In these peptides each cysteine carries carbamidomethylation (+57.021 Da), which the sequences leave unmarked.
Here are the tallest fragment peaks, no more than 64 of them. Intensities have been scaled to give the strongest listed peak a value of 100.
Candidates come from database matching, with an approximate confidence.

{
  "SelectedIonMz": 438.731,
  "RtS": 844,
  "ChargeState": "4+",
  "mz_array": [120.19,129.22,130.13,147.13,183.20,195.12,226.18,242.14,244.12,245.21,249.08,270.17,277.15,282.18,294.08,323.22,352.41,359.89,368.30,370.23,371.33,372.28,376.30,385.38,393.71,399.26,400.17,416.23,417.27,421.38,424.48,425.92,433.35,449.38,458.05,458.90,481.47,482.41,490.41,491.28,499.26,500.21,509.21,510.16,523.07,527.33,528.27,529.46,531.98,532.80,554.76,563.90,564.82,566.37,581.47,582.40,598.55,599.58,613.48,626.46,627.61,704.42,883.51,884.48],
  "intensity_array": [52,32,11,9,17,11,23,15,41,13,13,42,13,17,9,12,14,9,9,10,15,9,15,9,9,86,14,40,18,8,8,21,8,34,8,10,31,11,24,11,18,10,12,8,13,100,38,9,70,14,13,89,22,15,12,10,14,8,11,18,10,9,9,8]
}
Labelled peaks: b4 (527.33), y9++ (563.90), b3 (399.26), immonium F (120.19), b2 (270.17), y2 (244.12), b4 M+1 (528.27), a1 or y1-H2O (129.22), y8++ (490.41), y2-H2O (226.18), y7++ (425.92), b5 (626.46), a3 (371.33), y5 (566.37), b3 M+1 (400.17), y6++ (352.41), y4 or b4-H2O (509.21), y10++ or b10-H2O++ (613.48), b5 M+1 (627.61), y3 (372.28), y1 (147.13)
Proposed peptide: RLEQVFEM[+15.9949]HGHKPK, probability 0.99
Molecular formula: C77H122N24O21S | Explained intensity: 52% | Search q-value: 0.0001 | Measured neutral mass: 1750.895 Da | Order not fixed by the main ion series: R1-L2, G10-H11

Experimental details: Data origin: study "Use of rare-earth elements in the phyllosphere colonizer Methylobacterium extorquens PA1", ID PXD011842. In terms of species, the sample is from Methylorubrum extorquens PA1. Experimental condition: strain: PA1; material: bacterial cells; setting: in planta (Arabidopsis thaliana phyllosphere). Digested with trypsin. Instrument: Orbitrap Fusion, HCD. The fragment scans are low resolution (about ±0.5 m/z).